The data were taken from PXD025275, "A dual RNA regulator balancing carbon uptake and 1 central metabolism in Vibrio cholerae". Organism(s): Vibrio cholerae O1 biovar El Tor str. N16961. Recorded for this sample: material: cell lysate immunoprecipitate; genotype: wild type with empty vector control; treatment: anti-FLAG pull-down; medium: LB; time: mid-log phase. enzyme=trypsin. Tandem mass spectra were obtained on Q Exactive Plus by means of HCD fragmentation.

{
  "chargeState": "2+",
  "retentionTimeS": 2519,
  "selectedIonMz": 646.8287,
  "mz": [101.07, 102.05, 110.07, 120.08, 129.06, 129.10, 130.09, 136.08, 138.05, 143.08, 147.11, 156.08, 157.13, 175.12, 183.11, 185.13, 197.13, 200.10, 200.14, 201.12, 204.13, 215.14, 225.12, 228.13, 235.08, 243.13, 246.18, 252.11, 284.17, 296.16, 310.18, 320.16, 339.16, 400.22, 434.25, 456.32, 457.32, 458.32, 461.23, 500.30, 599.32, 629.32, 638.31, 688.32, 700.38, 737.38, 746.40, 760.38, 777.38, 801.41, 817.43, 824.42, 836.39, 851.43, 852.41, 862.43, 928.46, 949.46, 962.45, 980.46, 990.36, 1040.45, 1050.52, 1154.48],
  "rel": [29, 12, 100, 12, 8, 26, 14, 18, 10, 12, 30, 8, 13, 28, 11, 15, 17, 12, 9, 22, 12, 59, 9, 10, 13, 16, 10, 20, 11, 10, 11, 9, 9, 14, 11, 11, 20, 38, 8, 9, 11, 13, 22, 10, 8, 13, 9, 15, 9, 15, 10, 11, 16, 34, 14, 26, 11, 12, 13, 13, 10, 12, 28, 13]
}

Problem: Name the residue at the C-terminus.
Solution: K, lysine.

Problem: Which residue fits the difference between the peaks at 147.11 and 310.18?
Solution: The separation is 163.07, consistent with tyrosine (Y) at residue mass 163.06.

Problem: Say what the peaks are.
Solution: 147.11 -> y1, 310.18 -> y2, 638.31 -> y5, 737.38 -> y6, 851.43 -> y7, 1050.52 -> y9, 243.13 -> b2, 129.10 -> y1-H2O, 130.09 -> y1-NH3, 962.45 -> y8-NH3, 225.12 -> b2-H2O, 296.16 -> b3-H2O, 102.05 -> a1, 215.14 -> a2, 101.07 -> imm. Q, 136.08 -> imm. Y

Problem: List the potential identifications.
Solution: EIAQNVDNVYK
Assignment confidence: 99%
Lower-ranked matches: none in contention